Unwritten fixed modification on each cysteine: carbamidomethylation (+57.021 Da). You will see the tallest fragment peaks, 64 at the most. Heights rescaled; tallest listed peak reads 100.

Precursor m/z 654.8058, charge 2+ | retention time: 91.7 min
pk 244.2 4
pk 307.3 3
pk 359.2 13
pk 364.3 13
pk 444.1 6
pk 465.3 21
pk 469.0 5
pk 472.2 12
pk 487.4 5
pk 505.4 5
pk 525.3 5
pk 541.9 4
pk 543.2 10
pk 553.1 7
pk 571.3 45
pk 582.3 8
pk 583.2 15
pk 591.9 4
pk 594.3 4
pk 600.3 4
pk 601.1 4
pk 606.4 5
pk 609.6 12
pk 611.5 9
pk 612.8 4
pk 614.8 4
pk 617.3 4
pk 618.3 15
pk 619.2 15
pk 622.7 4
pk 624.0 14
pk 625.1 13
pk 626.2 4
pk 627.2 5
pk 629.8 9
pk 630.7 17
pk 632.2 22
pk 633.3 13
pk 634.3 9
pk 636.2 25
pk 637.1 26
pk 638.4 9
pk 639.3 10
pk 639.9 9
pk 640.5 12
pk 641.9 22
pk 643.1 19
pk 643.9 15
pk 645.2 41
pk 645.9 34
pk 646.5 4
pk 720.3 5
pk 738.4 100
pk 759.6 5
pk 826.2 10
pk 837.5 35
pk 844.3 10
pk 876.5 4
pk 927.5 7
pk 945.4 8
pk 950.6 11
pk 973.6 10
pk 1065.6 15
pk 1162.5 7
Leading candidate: GWDLVSWTGCK
P(correct): 99%
PTMs: only the fixed ones
Calculated monoisotopic mass: 1307.5969 Da
Error: +0.1 ppm
Explained intensity: 43%
Bonds covered: 8 of 10
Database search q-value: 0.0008
Peaks accounted for:
307.3: y2
364.3: y3
465.3: y4
738.4: y6
837.5: y7
950.6: y8
1065.6: y9
244.2: b2
359.2: b3
472.2: b4
571.3: b5
844.3: b7
945.4: b8
1162.5: b10
720.3: y6-H2O
640.5: b6-H2O
927.5: b8-H2O
645.9: precursor-H2O++

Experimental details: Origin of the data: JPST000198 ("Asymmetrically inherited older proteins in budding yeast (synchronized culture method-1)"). organism=Saccharomyces cerevisiae. Sample details: material: daughter cells; treatment: alpha-factor synchronization; time: one cell cycle after G1 release; fraction: fraction 11. The proteins were cleaved with trypsin. The instrument was LTQ Orbitrap. Low-resolution MS/MS; allow 0.5 m/z on fragment masses.